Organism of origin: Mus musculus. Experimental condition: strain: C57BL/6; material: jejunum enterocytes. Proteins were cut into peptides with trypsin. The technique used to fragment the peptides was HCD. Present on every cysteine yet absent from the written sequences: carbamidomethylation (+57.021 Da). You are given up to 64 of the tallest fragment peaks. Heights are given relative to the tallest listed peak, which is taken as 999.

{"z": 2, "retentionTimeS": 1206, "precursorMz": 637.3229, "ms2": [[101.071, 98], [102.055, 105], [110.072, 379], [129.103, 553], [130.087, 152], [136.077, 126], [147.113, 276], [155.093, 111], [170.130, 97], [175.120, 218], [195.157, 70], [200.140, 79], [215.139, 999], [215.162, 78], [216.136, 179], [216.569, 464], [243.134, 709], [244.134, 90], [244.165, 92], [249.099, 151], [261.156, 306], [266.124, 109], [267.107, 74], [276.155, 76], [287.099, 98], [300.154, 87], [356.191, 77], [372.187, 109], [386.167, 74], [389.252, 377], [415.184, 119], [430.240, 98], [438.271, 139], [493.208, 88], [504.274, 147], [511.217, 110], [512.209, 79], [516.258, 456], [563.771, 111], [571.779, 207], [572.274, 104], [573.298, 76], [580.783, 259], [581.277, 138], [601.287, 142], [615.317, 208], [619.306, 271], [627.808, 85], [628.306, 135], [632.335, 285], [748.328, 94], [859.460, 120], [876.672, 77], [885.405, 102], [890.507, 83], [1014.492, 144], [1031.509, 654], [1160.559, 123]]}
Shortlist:
  LEGDNIQDKNK | 0.99
Mass error: +0.2 ppm; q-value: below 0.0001; Species: Mus musculus; Order not fixed by the main ion series: N5-I6
Matched peaks: 147.11 is y1+, 261.16 is y2+, 389.25 is y3+, 504.27 is y4+, 632.34 is y5+, 859.46 is y7+, 430.24 is y7++, 1031.51 is y9+, 516.26 is y9++, 1160.56 is y10+, 580.78 is y10++, 243.13 is b2+, 300.15 is b3+, 415.18 is b4+, 885.41 is b8+, 129.10 is y1-H2O+, 130.09 is y1-NH3+, 615.32 is y5-NH3+, 1014.49 is y9-NH3+, 571.78 is y10-H2O++, 572.27 is y10-NH3++, 511.22 is b5-H2O+, 512.21 is b5-NH3+, 215.14 is a2+, 628.31 is precursor-H2O++, 287.10 is int. GDN, 356.19 is int. NIQ, 372.19 is int. QDK, 101.07 is immonium Q, 102.06 is immonium E